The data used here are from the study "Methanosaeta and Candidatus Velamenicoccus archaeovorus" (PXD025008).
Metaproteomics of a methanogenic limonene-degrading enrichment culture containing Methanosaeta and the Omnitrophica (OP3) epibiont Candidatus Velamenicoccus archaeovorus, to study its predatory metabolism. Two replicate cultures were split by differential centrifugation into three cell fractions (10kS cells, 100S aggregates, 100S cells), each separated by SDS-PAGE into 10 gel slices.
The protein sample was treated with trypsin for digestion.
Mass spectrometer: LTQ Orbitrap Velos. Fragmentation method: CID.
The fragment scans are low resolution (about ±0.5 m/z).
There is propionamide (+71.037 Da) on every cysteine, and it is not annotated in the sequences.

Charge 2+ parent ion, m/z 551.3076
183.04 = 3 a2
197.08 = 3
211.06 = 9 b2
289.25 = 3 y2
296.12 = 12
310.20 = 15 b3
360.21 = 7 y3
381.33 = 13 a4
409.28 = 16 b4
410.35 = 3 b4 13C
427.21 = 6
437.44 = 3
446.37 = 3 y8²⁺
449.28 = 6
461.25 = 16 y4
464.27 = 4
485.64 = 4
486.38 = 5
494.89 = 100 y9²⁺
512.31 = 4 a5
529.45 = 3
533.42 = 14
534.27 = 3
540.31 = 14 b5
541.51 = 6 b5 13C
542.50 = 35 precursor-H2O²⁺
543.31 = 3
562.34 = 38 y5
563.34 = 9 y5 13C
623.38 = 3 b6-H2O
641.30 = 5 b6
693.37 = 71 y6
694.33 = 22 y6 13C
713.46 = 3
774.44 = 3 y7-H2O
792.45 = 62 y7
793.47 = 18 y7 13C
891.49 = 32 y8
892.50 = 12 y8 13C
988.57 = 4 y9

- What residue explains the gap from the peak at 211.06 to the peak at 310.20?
  The separation is 99.14, consistent with valine (V) at residue mass 99.07.

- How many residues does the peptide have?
  10 residues in total.

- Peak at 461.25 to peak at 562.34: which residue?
  The residue matching the gap of 101.09 is threonine (T), residue mass 101.05.

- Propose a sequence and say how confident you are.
  LPVVMTTANR (99%)

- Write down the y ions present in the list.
  y2, y3, y4, y5, y6, y7, y8 and y9.